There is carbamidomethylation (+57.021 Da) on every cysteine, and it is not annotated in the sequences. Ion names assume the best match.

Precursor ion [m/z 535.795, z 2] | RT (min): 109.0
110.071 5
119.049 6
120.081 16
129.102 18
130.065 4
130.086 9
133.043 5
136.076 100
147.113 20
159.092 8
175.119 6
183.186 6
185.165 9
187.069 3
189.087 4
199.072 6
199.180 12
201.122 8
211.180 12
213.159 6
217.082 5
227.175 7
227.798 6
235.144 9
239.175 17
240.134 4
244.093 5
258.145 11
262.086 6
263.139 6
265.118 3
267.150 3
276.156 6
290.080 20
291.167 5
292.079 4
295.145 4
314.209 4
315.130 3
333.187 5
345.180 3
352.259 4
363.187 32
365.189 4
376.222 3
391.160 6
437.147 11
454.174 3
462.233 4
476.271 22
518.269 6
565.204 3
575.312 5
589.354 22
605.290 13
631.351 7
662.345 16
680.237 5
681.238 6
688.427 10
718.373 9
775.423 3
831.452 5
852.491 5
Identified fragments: 662.345 y6; 175.119 y1; 575.312 y5; 333.187 y3; 462.233 y4; 775.423 y7
Peptide: (pyro)-QALLSLEGTR 90%
Calculated monoisotopic mass: 1069.5768 Da
Cleavages seen: 6 of 9
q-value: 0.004
Order not shown by the fragments: Q1-L3, G8-T9

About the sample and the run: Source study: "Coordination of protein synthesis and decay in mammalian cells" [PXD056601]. The sample analysed here came from Mus musculus. Proteolysis was carried out with trypsin. Note that the data were acquired on Orbitrap Exploris 480 with HCD fragmentation.